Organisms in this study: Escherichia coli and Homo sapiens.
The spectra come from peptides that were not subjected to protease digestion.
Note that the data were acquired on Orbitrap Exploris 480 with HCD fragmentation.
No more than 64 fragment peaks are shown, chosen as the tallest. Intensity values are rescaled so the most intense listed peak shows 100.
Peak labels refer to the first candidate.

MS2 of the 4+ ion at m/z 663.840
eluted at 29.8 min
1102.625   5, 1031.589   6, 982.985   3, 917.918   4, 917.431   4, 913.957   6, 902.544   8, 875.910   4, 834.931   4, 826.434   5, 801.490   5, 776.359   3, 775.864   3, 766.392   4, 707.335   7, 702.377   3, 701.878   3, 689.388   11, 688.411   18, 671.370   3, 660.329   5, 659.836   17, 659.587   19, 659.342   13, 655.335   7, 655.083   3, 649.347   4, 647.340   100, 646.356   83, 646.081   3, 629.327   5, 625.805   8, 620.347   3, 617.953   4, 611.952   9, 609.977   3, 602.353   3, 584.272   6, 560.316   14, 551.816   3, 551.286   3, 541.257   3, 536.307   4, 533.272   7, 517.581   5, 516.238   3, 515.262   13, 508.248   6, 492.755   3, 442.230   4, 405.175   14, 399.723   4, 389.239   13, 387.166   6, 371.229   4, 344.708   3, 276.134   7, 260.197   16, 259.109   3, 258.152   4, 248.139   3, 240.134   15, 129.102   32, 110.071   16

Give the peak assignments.
560.316 is y5; 688.411 is y6; 344.708 is y6(2+); 801.490 is y7; 902.544 is y8; 1031.589 is y9; 1102.625 is y10; 551.816 is y10(2+); 620.347 is y11(2+); 701.878 is y12(2+); 766.392 is y13(2+); 834.931 is y14(2+); 913.957 is y16(2+); 655.335 is y17(3+); 646.081 is y22(4+); 826.434 is b7; 442.230 is b8(2+); 492.755 is b9(2+); 625.805 is b11(2+); 707.335 is b12(2+); 775.864 is b13(2+); 517.581 is b13(3+); 541.257 is b14(3+); 875.910 is b15(2+); 584.272 is b15(3+); 617.953 is b16(3+); 982.985 is b17(2+); 671.370 is b6-H2O; 917.431 is b16-H2O(2+); 917.918 is b16-NH3(2+); 659.342 is p-H2O(4+); 659.587 is p-NH3(4+); 110.071 is immonium H; 659.836 is p-NH3(4+) iso1; 702.377 is y12(2+) iso1; 776.359 is b13(2+) iso1

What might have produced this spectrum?
ARLNFSHGTHEYHAETIKNVRTA (very high)